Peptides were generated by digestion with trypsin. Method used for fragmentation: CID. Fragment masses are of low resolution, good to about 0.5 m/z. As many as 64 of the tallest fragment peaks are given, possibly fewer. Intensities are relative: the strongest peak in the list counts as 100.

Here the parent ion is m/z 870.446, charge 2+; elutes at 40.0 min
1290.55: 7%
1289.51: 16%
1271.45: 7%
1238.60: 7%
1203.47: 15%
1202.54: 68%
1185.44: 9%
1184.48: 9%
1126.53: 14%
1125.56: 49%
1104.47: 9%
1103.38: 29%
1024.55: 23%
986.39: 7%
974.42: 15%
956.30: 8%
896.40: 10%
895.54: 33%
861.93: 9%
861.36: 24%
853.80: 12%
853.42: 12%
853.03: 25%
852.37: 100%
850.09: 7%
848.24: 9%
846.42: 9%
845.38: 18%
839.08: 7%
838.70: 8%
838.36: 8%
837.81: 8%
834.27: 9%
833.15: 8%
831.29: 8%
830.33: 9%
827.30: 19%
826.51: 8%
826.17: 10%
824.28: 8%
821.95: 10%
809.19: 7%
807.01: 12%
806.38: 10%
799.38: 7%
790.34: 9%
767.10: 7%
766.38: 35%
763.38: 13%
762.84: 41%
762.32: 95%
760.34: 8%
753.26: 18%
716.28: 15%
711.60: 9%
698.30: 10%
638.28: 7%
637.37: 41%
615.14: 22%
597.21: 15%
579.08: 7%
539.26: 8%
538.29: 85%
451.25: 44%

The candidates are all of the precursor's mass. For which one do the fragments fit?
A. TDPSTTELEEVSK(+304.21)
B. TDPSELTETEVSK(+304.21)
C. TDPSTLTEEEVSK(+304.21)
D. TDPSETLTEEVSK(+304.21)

C (TDPSTLTEEEVSK(+304.21)).

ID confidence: 0.99
Ions assigned: 451.25 (y1 +K(+304.21)); 538.29 (y2 +S); 637.37 (y3 +V); 766.38 (y4 +E); 895.54 (y5 +E); 1024.55 (y6 +E); 1125.56 (y7 +T); 1238.60 (y8 +L); 762.32 (y11^2 +PST); 615.14 (b6); 716.28 (b7 +T); 845.38 (b8 +E); 974.42 (b9 +E); 1103.38 (b10 +E); 1202.54 (b11 +V); 1289.51 (b12 +S); 597.21 (b6-18); 698.30 (b7-18); 827.30 (b8-18); 956.30 (b9-18); 1184.48 (b11-18); 1271.45 (b12-18); 861.36 (prec-18^2); 539.26 (y2 M+1); 638.28 (y3 M+1); 846.42 (b8 M+1); 896.40 (y5 M+1); 1104.47 (b10 M+1); 1126.53 (y7 M+1); 1203.47 (b11 M+1); 1290.55 (b12 M+1)